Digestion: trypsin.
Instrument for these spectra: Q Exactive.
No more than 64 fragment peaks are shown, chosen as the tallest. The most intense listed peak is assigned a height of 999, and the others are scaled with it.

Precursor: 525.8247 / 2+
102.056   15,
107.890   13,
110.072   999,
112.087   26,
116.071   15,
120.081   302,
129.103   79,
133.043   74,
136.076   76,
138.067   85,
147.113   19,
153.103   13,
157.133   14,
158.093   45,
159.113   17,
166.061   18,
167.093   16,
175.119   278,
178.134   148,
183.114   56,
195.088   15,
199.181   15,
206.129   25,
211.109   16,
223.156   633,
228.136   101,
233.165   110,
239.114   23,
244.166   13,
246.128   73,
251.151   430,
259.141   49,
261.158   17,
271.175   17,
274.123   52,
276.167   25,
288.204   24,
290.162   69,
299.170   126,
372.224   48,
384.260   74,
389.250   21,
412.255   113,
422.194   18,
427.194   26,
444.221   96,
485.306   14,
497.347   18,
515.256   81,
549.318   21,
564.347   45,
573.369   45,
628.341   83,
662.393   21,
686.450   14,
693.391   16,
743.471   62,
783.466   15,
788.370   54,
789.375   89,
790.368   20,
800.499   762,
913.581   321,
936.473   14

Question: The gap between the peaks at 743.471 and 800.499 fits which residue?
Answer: It works out to 57.028, which fits glycine (G) (residue mass 57.021).

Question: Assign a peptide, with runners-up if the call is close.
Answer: HLGGLAIITR
P(correct): 99%
Close rivals: none

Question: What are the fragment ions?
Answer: 110.072 = immonium H, 112.087 = immonium R-NH3, 158.093 = y1-NH3, 175.119 = y1, 223.156 = a2, 228.136 = internal LGG, 251.151 = b2, 259.141 = y2-NH3, 276.167 = y2, 290.162 = b3-H2O, 299.170 = internal GGLA, 372.224 = y3-NH3, 389.250 = y3, 485.306 = y4-NH3, 549.318 = b6, 573.369 = y5, 662.393 = b7, 686.450 = y6, 743.471 = y7, 783.466 = y8-NH3, 800.499 = y8, 913.581 = y9

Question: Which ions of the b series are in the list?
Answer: b2, b6 and b7.